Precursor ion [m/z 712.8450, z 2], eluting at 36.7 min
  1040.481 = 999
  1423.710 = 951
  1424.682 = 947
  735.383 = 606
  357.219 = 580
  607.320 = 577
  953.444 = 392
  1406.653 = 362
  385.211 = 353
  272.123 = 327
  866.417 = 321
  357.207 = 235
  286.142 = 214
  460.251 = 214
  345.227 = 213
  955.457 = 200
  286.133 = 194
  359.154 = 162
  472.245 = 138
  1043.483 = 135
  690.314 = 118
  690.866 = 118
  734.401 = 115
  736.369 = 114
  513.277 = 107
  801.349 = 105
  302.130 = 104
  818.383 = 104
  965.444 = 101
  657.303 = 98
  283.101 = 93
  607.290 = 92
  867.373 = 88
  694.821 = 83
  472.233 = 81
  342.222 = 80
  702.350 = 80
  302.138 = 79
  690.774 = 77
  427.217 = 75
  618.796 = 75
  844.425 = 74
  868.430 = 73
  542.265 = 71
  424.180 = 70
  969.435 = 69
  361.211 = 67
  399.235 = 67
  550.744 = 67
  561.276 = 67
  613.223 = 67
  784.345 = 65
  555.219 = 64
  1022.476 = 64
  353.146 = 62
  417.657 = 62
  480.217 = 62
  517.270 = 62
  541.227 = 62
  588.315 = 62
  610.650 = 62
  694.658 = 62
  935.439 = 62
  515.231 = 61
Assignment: LGDVSSMQFN(deam)GLR - confident, 99%
Modifications: deamidation on N10 | Elemental formula: C60H97N17O21S | Monoisotopic mass: 1423.6766 Da | Precursor error: -0.8 ppm | Bonds covered: 8 of 12 | Protein: Aminopeptidase N (CCNA_03680, A0A0H3CCT8) | Position in protein: 769-781 | Taxon: Caulobacter vibrioides | Neutral mass: 1423.675 Da | Order not fixed by the main ion series: L1-D3, G11-R13
Fragment ions:
  1040.481 = 999 = y9
  1423.710 = 951 = ?
  1424.682 = 947 = precursor
  735.383 = 606 = y6
  357.219 = 580 = ?
  607.320 = 577 = y5
  953.444 = 392 = y8
  1406.653 = 362 = ?
  385.211 = 353 = b4
  272.123 = 327 = ?
  866.417 = 321 = y7
  357.207 = 235 = ?
  286.142 = 214 = b3
  460.251 = 214 = y4
  345.227 = 213 = y3
  955.457 = 200 = ?
  286.133 = 194 = ?
  359.154 = 162 = ?
  472.245 = 138 = b5
  1043.483 = 135 = ?
  690.314 = 118 = b7
  690.866 = 118 = ?
  734.401 = 115 = ?
  736.369 = 114 = ?
  513.277 = 107 = ?
  801.349 = 105 = b8-17
  302.130 = 104 = ?
  818.383 = 104 = b8
  965.444 = 101 = b9
  657.303 = 98 = ?
  283.101 = 93 = ?
  607.290 = 92 = ?
  867.373 = 88 = ?
  694.821 = 83 = ?
  472.233 = 81 = ?
  342.222 = 80 = ?
  702.350 = 80 = ?
  302.138 = 79 = internal-DVS
  690.774 = 77 = ?
  427.217 = 75 = ?
  618.796 = 75 = y11-18^2
  844.425 = 74 = ?
  868.430 = 73 = ?
  542.265 = 71 = ?
  424.180 = 70 = ?
  969.435 = 69 = ?
  361.211 = 67 = ?
  399.235 = 67 = ?
  550.744 = 67 = ?
  561.276 = 67 = y10-18^2
  613.223 = 67 = ?
  784.345 = 65 = ?
  555.219 = 64 = ?
  1022.476 = 64 = y9-18
  353.146 = 62 = ?
  417.657 = 62 = ?
  480.217 = 62 = ?
  517.270 = 62 = ?
  541.227 = 62 = ?
  588.315 = 62 = ?
  610.650 = 62 = ?
  694.658 = 62 = ?
  935.439 = 62 = y8-18
  515.231 = 61 = ?

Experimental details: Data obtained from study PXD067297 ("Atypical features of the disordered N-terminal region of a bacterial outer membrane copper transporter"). The sample under study is from Caulobacter vibrioides NA1000. Cleavage enzyme: trypsin. The instrument used was timsTOF Pro.